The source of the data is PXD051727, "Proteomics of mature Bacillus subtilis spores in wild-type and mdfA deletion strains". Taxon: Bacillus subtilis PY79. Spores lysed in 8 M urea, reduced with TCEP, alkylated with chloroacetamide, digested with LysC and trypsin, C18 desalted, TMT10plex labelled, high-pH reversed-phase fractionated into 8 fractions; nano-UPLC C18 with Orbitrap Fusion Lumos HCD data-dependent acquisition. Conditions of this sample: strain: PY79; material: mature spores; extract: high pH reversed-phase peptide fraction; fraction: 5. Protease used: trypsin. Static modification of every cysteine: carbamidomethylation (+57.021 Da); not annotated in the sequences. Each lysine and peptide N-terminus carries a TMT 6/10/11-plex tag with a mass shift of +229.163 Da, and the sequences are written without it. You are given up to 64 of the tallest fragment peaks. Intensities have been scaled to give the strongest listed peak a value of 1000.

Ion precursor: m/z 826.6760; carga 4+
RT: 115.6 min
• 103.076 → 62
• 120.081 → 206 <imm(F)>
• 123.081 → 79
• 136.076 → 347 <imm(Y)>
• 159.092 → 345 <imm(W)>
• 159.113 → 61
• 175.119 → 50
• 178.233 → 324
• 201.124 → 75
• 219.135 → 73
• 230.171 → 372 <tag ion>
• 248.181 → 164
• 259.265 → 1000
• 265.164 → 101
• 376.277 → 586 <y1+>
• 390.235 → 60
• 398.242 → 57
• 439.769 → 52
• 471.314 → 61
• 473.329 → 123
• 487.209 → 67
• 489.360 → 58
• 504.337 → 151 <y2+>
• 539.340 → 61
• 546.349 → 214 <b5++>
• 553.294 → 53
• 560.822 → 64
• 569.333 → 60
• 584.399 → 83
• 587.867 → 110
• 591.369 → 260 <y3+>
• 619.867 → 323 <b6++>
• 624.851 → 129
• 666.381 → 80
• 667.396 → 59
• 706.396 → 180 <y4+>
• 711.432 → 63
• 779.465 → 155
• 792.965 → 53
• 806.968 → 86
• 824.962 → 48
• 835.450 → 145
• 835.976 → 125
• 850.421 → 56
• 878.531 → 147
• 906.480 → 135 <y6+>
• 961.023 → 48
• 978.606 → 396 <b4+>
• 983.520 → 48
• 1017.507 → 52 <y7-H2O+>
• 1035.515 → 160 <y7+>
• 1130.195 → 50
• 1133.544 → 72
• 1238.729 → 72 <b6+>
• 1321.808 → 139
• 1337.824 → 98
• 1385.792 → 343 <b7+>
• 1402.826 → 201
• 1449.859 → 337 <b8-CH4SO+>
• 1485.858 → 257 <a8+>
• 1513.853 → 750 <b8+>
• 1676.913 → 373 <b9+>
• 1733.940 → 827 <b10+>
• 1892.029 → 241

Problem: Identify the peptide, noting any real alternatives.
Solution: KLYDLM(ox)FQYGWYSVEAEDSQK
Probability correct: 0.99

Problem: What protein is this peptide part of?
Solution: Uncharacterized protein YusN (yusN, O32180), residues 70 to 90.

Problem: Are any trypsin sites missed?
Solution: The peptide has 1, after K1.